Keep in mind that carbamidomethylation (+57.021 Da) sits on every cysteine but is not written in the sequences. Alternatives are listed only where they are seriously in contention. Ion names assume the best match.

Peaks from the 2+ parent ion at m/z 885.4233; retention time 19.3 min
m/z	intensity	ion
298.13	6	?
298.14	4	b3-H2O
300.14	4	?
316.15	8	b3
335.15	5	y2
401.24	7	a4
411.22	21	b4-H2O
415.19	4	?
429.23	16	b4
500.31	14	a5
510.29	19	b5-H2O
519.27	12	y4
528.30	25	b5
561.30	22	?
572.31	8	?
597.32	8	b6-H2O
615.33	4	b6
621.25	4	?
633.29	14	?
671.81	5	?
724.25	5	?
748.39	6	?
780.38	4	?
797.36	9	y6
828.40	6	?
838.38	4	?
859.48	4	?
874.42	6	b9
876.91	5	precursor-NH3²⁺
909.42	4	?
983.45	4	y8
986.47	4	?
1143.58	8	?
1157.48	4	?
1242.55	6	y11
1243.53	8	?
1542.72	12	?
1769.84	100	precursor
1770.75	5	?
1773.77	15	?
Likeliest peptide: EVSLVSGN[Deamidated]SVYDALCR
Posterior probability: 90%
Close rivals: n/a
Modifications: deamidation on N8 | Precursor mass error: +1.1 ppm | Matched intensity: 64% | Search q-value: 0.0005

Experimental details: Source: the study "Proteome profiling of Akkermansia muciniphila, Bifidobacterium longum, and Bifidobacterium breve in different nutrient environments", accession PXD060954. The sample originates from Akkermansia muciniphila ATCC BAA-835. Sample conditions: strain: ATCC BAA-835; treatment: monoculture; medium: BHI base medium; material: cell pellet; time: 24 h. The digesting enzyme was trypsin. The peptides were measured on timsTOF Pro.